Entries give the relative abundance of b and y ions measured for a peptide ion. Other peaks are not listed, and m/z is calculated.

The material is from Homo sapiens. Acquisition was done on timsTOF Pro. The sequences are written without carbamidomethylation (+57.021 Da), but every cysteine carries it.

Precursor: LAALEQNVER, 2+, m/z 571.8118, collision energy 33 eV
• 256.1656 → 0.706 b3
• 517.2729 → 0.579 y4
• 645.3315 → 0.319 y5
• 774.3741 → 1.000 y6
• 887.4581 → 0.696 y7
• 958.4952 → 0.235 y8
• 1029.5323 → 0.338 y9

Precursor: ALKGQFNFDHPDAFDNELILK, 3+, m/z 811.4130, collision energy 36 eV
• 370.2449 → 0.671 b4
• 579.7881 → 0.750 b10++
• 637.8350 → 1.000 y11++
• 685.8280 → 0.636 b12++
• 706.3644 → 0.628 y12++
• 729.4505 → 0.407 y6
• 844.4775 → 0.486 y7
• 1021.5101 → 0.136 b9
• 1030.4790 → 0.664 b18++
• 1060.5078 → 0.464 y18++
• 1124.5553 → 0.486 y19++

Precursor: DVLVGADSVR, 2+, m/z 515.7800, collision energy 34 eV
• 274.1874 → 0.592 y2
• 328.1867 → 0.384 b3
• 361.2194 → 0.446 y3
• 547.2834 → 0.412 y5
• 604.3049 → 0.417 y6
• 703.3734 → 1.000 y7
• 816.4574 → 0.265 y8